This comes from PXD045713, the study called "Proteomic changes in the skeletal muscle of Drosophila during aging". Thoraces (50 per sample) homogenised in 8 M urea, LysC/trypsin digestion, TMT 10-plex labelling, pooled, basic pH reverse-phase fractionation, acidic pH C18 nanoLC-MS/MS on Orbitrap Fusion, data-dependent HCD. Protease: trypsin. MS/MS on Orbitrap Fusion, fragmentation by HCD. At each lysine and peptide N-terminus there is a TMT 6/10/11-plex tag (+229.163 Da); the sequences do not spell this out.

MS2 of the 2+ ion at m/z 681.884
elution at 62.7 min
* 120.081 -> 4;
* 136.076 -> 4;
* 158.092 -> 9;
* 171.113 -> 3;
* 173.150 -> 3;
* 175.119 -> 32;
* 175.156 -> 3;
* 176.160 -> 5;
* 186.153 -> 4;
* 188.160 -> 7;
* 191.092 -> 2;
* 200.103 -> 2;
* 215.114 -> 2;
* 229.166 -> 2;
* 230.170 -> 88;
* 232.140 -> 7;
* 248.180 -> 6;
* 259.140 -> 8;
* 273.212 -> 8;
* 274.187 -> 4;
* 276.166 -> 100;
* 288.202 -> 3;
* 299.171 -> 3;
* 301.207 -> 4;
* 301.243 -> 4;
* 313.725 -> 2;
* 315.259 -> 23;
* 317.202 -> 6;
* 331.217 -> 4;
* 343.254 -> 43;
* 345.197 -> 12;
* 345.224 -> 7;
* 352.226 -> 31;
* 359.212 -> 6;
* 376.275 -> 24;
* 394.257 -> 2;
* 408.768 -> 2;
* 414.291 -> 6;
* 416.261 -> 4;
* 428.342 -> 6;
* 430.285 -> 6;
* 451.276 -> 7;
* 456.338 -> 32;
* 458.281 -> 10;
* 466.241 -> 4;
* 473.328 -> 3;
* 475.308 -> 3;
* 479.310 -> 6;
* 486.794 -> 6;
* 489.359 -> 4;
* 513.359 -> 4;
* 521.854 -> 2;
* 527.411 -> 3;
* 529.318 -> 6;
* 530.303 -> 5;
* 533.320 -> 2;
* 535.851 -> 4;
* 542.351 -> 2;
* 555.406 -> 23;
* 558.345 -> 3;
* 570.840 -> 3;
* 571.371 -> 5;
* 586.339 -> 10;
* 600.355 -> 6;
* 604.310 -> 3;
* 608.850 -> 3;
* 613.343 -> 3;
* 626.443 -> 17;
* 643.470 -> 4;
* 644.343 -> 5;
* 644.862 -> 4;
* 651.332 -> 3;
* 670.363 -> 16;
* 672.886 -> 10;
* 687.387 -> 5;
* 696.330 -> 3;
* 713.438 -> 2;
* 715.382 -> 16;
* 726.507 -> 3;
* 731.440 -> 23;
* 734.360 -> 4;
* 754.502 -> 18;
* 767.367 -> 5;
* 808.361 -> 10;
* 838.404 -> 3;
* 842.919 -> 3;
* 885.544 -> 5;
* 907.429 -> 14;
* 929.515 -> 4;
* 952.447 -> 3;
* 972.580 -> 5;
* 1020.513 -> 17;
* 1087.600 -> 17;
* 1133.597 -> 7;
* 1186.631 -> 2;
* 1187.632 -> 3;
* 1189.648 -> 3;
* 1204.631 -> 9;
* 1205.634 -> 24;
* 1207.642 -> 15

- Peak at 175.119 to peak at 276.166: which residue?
  The separation is 101.047, consistent with threonine (T) at residue mass 101.048.

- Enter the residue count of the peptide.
  10 residues.

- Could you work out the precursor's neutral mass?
  It comes to 1361.753 Da, via (m/z − 1.00728) × 2.

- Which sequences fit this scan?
  LIVAQMSDTR
Certainty: 0.99

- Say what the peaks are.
  276.166 is y2, 230.170 is cleaved tag, 343.254 is b1, 175.119 is y1, 456.338 is b2, 315.259 is a1, 555.406 is b3, 754.502 is b5, 1087.600 is b8, 626.443 is b4, 1020.513 is y9, 907.429 is y8, 808.361 is y7, 158.092 is y1-NH3, 259.140 is y2-NH3, 428.342 is a2, 972.580 is b7, 885.544 is b6, 726.507 is a5, 527.411 is a3, 171.113 is int(VA), 299.171 is int(VAQ), 200.103 is int(AQ)

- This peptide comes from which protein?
  GH11618p (dCCS3, Q8T0S3), residues 305 to 314; the same sequence is also encoded elsewhere (other genes: 1).

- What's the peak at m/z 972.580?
  m/z 972.580 is assigned as b7, that is, the first 7 residues (LIVAQMS), charge 1+.

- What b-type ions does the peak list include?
  b1, b2, b3, b4, b5, b6, b7 and b8.